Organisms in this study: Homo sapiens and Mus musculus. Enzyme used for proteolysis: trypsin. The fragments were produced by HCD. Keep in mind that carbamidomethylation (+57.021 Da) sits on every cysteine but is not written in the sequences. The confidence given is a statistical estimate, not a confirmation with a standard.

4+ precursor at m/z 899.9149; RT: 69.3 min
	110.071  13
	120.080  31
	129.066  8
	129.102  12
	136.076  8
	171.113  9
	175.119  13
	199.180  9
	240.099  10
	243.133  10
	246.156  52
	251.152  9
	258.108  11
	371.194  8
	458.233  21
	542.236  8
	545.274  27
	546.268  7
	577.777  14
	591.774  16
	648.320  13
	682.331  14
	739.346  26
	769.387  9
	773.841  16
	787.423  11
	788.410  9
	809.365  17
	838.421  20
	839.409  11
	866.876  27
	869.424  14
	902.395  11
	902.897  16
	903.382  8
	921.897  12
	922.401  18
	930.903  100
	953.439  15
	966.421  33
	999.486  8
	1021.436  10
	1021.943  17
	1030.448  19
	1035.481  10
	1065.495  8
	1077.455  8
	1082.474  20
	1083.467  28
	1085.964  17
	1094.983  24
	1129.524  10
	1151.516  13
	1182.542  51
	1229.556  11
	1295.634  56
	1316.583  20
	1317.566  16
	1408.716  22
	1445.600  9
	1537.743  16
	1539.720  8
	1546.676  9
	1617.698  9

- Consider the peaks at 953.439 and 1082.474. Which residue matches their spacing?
  The interval measures 129.035 and matches glutamate (E), residue mass 129.043.

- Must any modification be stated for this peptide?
  No modifications to list.

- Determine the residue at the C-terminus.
  Arginine (R).

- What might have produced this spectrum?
  1. FLSEHPGGEEVLLEQAGADATESFEDVGHSPDAR	0.99

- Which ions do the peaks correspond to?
  y18^2 at 930.90 | b12 at 1295.63 | y2 at 246.16 | b11 at 1182.54 | y19^2 at 966.42 | Imm-F at 120.08 | b10 at 1083.47 | y5 at 545.27 | y16^2 at 866.88 | y7 at 739.35 | y21^2 at 1094.98 | b13 at 1408.72 | y4 at 458.23 | y12 at 1316.58 | y8 at 838.42 | y10 at 1082.47 | y20^2 at 1030.45 | y18-17^2 at 922.40 | y15^2 at 809.37 | y21-18^2 at 1085.96 | y20-17^2 at 1021.94 | b14 at 1537.74 | b11^2 at 591.77 | y14^2 at 773.84 | y17^2 13C at 902.90 | y9 at 953.44 | y6 at 682.33 | y1 at 175.12 | Imm-H at 110.07 | y22^2 at 1151.52 | b12^2 at 648.32 | y18-18^2 at 921.90 | y11 at 1229.56 | y17^2 at 902.40 | int(EQ) at 258.11 | int(EQ-18) at 240.10 | int(LE) at 243.13 | y20-18^2 at 1021.44 | b14^2 at 769.39 | y14 at 1546.68 | y15 at 1617.70 | int(AG) at 129.07 | int(LEQ) at 371.19 | b10^2 at 542.24

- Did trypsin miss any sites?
  It has none.

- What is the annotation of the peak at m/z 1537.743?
  The peak at m/z 1537.743 belongs to b14, i.e. the first 14 residues (FLSEHPGGEEVLLE), charge 1+.

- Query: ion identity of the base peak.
  m/z 930.903, ion y18^2, the last 18 residues (GADATESFEDVGHSPDAR), charge 2+.